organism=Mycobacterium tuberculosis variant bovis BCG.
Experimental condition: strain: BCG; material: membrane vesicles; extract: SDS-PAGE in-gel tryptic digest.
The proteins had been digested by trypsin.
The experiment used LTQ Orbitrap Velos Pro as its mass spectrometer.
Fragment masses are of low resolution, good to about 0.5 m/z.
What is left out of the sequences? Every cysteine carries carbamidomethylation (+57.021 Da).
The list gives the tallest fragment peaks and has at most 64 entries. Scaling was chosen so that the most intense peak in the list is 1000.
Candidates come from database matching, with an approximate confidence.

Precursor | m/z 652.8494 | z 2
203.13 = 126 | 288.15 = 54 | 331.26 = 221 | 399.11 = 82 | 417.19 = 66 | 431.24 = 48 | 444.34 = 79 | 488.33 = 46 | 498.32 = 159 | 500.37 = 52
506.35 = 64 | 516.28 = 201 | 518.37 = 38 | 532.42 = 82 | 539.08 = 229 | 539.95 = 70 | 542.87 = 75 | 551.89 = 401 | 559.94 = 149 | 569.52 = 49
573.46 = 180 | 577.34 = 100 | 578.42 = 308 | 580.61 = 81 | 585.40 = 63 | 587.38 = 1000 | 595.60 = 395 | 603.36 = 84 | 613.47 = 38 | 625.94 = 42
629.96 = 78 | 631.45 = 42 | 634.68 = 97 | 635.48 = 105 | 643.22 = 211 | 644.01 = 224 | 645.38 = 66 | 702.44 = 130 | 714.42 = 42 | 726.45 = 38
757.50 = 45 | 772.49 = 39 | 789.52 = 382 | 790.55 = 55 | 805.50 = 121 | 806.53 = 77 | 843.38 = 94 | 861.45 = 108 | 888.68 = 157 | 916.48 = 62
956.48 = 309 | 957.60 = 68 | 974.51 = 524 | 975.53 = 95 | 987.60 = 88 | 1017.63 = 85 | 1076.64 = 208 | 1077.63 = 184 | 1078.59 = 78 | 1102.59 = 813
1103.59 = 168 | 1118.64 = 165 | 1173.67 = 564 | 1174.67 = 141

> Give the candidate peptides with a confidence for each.
SVTEVSEELKAL, 99%

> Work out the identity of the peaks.
| m/z | ion |
|---|---|
| 203.13 | y2 |
| 288.15 | b3 |
| 331.26 | y3 |
| 399.11 | b4-H2O |
| 417.19 | b4 |
| 444.34 | y4 |
| 488.33 | a5 |
| 498.32 | b5-H2O |
| 500.37 | y9-H2O++ |
| 516.28 | b5 |
| 551.89 | b10++ |
| 559.94 | y10++ |
| 573.46 | y5 |
| 585.40 | b6-H2O |
| 587.38 | b11++ |
| 603.36 | b6 |
| 644.01 | parent-H2O++ |
| 702.44 | y6 |
| 714.42 | b7-H2O |
| 772.49 | y7-NH3 |
| 789.52 | y7 |
| 790.55 | y7 M+1 |
| 843.38 | b8-H2O |
| 861.45 | b8 |
| 888.68 | y8 |
| 956.48 | b9-H2O |
| 957.60 | b9-H2O M+1 |
| 974.51 | b9 |
| 975.53 | b9 M+1 |
| 1017.63 | y9 |
| 1102.59 | b10 |
| 1103.59 | b10 M+1 |
| 1118.64 | y10 |
| 1173.67 | b11 |
| 1174.67 | b11 M+1 |